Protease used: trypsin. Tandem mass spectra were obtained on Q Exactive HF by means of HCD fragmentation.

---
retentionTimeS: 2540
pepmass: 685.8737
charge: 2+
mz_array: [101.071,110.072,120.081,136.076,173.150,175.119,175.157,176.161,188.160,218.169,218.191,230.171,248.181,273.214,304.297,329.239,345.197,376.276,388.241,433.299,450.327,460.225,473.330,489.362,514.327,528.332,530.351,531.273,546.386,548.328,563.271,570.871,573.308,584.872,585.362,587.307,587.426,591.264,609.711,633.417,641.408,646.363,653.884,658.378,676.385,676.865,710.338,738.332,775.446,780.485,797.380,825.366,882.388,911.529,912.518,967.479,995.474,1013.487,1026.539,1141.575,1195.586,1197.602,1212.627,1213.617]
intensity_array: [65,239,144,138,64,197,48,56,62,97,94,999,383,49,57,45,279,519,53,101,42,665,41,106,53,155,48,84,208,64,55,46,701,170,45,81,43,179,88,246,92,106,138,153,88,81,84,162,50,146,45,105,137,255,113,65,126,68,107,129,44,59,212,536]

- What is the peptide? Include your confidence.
  * (tmt)-DN(deam)MFSGLK(tmt) | 99%

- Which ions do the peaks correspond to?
  y1 376.276; y2 489.362; y3 546.386; y4 633.417; y5 780.485; y6 911.529; y7 1026.539; b1 345.197; b2 460.225; b3 591.264; b4 738.332; b5 825.366; b6 882.388; b7 995.474; a3 563.271; a4 710.338; a7 967.479; prec-H2O++ 676.865; imm. F 120.081; intact tag 230.171

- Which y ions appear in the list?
  y1, y2, y3, y4, y5, y6 and y7.

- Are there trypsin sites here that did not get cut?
  The peptide contains none.

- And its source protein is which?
  Glucose-6-phosphate isomerase (Gpi, Q6P6V0), residues 82 to 89.